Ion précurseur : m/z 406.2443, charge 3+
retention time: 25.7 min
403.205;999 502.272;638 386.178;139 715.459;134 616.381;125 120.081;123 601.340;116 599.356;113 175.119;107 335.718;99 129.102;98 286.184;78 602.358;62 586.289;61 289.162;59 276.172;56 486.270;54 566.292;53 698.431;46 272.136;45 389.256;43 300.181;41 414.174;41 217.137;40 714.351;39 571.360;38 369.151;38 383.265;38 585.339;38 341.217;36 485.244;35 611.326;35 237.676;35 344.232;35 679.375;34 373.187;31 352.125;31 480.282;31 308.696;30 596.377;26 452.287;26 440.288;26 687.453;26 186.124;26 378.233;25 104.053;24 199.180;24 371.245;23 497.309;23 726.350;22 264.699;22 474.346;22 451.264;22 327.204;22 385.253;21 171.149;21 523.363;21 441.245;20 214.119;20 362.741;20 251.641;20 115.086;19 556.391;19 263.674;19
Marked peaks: F immonium = 120.081, y1+ = 175.119, b3-H2O++ = 186.124, internal-NV = 214.119, y4++ = 251.641, y2-NH3+ = 272.136, b2+ = 276.172, y2+ = 289.162, b5-NH3++ = 300.181, b5++ = 308.696, internal-INV = 327.204, internal-LIN = 341.217, b3-H2O+ = 371.245, y3-NH3+ = 386.178, b3+ = 389.256, y3+ = 403.205, internal-LINV = 440.288, y4-NH3+ = 485.244, y4+ = 502.272, b5-NH3+ = 599.356, y5+ = 601.340, b5+ = 616.381, a6+ = 687.453, b6-NH3+ = 698.431, b6+ = 715.459
Interpretation: FKLINVVNNR - near certain, 99%
Molecular formula: C55H93N17O14
Calculated monoisotopic mass: 1215.7088 Da
Explained intensity: 68%
From protein: PDZ domain-containing protein (Amuc_2107, B2UPN8)
Residues: 1023-1032

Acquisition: The sample is from Akkermansia muciniphila ATCC BAA-835. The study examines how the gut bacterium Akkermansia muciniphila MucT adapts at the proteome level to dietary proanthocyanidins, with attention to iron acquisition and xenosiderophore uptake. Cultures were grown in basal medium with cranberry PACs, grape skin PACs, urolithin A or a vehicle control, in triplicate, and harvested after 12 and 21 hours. Sample conditions: strain: MucT (ATCC BAA-835); material: cells; medium: basal medium; treatment: vehicle control; time: 21 h. Proteins were cut into peptides with trypsin. Mass spectrometer Orbitrap Exploris 480, fragmentation HCD.